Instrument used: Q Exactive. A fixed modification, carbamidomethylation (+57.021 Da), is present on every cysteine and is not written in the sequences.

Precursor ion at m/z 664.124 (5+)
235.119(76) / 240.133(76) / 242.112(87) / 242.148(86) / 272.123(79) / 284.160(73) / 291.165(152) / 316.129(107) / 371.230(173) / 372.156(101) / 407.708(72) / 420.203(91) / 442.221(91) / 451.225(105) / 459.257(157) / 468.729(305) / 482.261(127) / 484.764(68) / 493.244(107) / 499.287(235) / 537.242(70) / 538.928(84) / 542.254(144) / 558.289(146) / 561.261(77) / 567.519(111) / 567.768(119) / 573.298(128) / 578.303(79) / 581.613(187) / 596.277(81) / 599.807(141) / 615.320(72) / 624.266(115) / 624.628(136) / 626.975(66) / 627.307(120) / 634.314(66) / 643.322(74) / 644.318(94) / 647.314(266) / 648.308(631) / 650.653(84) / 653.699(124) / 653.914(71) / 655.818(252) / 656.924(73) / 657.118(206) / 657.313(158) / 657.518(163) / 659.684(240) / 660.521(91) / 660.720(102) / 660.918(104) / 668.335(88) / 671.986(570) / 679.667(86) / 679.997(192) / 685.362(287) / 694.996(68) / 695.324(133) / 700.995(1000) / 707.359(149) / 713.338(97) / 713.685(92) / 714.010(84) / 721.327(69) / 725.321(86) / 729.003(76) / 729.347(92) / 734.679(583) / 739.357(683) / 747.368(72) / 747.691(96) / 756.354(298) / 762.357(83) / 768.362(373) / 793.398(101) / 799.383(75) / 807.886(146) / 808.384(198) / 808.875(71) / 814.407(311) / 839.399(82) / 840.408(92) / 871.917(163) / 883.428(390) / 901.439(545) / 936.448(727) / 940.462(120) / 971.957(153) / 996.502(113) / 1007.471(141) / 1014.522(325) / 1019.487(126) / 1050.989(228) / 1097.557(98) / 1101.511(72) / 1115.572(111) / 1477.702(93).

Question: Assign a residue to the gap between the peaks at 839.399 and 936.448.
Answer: It works out to 97.049, which fits proline (P) (residue mass 97.053).

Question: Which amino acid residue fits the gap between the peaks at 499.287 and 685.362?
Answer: The step is 186.075; tryptophan (W) has residue mass 186.079 and matches it.

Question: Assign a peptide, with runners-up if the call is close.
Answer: KEIQWESLTTSAAEGAHPSPLM[+15.9949]PHENPASGK, probability 99%

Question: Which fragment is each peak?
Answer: 291.165 -> y3 | 459.257 -> y5 | 573.298 -> y6 | 839.399 -> y8 | 420.203 -> y8^2 | 936.448 -> y9 | 468.729 -> y9^2 | 647.314 -> y12^2 | 1477.702 -> y14 | 739.357 -> y14^2 | 493.244 -> y14^3 | 807.886 -> y15^2 | 538.928 -> y15^3 | 871.917 -> y17^2 | 581.613 -> y17^3 | 624.628 -> y18^3 | 971.957 -> y19^2 | 648.308 -> y19^3 | 1007.471 -> y20^2 | 671.986 -> y20^3 | 1050.989 -> y21^2 | 700.995 -> y21^3 | 1101.511 -> y22^2 | 734.679 -> y22^3 | 768.362 -> y23^3 | 371.230 -> b3 | 499.287 -> b4 | 685.362 -> b5 | 814.407 -> b6 | 407.708 -> b6^2 | 901.439 -> b7 | 451.225 -> b7^2 | 1014.522 -> b8 | 1115.572 -> b9 | 558.289 -> b9^2 | 1019.487 -> y10-CH4SO | 615.320 -> y12-CH4SO^2 | 707.359 -> y14-CH4SO^2 | 240.133 -> b2-H2O | 482.261 -> b4-NH3 | 668.335 -> b5-NH3 | 883.428 -> b7-H2O | 1097.557 -> b9-H2O | 599.807 -> b10-H2O^2 | 643.322 -> b11-H2O^2 | 660.521 -> precursor-H2O^5 | 660.720 -> precursor-NH3^5 | 235.119 -> int HP | 242.148 -> int IQ | 272.123 -> int AAE | 316.129 -> int WE | 721.327 -> int PLM[+15.9949]PHE | 660.918 -> precursor-NH3^5 13C | 808.384 -> y15^2 13C | 808.875 -> y15^2 13C2

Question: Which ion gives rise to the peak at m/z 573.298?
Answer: It is y6 at m/z 573.298: the last 6 residues (NPASGK), charge 1+.

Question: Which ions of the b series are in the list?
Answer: b3, b4, b5, b6, b7, b8 and b9.

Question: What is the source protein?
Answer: G-protein coupled receptor 143 (GPR143, P51810), residues 325 to 355.

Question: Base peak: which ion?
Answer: The signal at m/z 700.995 is annotated y21^3: the last 21 residues (SAAEGAHPSPLMPHENPASGK), charge 3+.